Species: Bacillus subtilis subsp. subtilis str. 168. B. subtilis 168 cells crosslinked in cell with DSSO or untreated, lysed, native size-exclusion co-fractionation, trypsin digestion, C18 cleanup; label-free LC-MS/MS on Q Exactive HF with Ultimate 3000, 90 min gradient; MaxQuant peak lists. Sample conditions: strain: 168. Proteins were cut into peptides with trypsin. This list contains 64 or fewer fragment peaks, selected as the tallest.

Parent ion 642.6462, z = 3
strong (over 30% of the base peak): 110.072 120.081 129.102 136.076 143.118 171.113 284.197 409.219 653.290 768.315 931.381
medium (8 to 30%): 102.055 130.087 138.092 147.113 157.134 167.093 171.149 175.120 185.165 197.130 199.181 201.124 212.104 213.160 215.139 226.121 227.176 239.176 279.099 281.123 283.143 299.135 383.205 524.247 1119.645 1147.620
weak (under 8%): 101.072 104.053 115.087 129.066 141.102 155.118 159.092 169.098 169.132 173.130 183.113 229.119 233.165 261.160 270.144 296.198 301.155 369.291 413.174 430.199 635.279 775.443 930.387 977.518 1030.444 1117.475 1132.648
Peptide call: GIILSGGPNSVYDEN[Deamidated]SFR (0.99)
Modified residues: deamidation on N15
Formula: C84H128N22O30
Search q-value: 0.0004
Measured neutral mass: 1924.917 Da
Order not fixed by the main ion series: G1-I2, L4-N9, S16-F17
Interpreted peaks:
175.120  y1
409.219  y3
524.247  y4
653.290  y5
768.315  y6
931.381  y7
1030.444  y8
1117.475  y9
171.113  b2
284.197  b3
635.279  y5-H2O
143.118  a2
173.130  LS-CO internal
183.113  LS-H2O internal
199.181  II-CO internal
201.124  LS internal
212.104  PN internal
227.176  II internal
279.099  YD internal
281.123  PNS-H2O internal
299.135  PNS internal
102.055  immonium E
120.081  immonium F
136.076  immonium Y